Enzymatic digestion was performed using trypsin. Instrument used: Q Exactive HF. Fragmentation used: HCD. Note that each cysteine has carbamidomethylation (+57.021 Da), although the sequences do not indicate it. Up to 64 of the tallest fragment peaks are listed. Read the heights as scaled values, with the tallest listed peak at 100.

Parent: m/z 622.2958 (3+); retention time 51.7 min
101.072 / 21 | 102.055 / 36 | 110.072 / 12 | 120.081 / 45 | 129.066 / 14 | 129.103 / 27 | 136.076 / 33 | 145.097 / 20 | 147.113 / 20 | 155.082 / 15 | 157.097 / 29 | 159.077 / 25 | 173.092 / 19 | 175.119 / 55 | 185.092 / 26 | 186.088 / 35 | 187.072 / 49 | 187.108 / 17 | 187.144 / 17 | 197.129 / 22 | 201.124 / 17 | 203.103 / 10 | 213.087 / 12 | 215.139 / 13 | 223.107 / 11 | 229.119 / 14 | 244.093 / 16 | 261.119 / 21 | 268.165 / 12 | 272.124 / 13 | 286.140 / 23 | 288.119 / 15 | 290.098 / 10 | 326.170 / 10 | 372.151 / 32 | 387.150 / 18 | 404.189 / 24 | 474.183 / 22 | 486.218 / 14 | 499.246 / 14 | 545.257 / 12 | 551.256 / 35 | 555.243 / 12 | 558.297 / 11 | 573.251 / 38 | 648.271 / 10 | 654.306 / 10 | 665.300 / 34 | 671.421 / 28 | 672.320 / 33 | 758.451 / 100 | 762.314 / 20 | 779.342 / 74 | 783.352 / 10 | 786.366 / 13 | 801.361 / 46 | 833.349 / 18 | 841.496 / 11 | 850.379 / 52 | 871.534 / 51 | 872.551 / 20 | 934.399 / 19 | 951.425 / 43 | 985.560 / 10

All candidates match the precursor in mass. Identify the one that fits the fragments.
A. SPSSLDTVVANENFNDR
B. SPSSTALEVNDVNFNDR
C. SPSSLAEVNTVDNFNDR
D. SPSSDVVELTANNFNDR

Answer D: SPSSDVVELTANNFNDR. The matched b and y ions number 6 for A, 6 for B, 7 for C and 13 for D.

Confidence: 99%
Interpreted peaks: imm. E (102.06); imm. F (120.08); internal-TA-CO (145.10); internal-TA-H2O (155.08); a2 (157.10); internal-TA (173.09); y1 (175.12); b2 (185.09); internal-AN (186.09); internal-LT-CO (187.14); internal-LT-H2O (197.13); internal-VE-CO (201.12); internal-LT (215.14); internal-VE (229.12); b3 (272.12); internal-SSD (290.10); internal-PSSD (387.15); y3 (404.19); b5 (474.18); internal-PSSDV (486.22); a6 (545.26); y4 (551.26); b6-H2O (555.24); b6 (573.25); y5-NH3 (648.27); b7-H2O (654.31); y5 (665.30); b7 (672.32); y6-NH3 (762.31); y6 (779.34); b8-H2O (783.35); b8 (801.36); y7-NH3 (833.35); y7 (850.38); y8-NH3 (934.40); y8 (951.43)